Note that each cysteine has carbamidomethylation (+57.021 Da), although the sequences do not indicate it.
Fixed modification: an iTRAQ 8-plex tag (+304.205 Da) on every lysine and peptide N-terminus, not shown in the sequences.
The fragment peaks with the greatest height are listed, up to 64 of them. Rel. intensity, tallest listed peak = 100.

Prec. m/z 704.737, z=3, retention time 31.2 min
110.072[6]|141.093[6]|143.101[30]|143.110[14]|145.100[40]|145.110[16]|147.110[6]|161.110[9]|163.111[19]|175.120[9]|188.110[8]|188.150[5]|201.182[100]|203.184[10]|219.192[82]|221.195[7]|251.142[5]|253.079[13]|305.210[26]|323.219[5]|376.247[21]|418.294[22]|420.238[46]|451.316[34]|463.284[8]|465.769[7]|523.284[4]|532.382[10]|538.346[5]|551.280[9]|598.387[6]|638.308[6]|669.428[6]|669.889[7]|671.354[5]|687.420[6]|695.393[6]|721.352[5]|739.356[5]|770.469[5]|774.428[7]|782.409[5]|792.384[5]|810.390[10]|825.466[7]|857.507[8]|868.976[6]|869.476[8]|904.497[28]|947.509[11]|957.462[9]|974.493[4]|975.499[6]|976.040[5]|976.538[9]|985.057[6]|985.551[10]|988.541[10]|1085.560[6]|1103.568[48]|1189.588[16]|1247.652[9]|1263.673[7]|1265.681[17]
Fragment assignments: y1 +K = 451.316; y9++ = 669.889; y12++ +PVD = 825.466; y13++ +S = 868.976; b1 +A = 376.247; b2 +S = 463.284; b5 +PVD = 774.428; b6++ +R = 465.769; intact tag = 305.210; y13++ M+1 = 869.476
Interpretation: ASPVDRPSAFETVK, probability 50%

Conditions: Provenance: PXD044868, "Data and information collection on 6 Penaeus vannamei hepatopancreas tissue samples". Source organism: Penaeus vannamei. Sample details: material: hepatopancreas; treatment: white spot syndrome virus infection; time: 12 h post infection. Cleavage enzyme: trypsin. These spectra were measured on Q Exactive HF.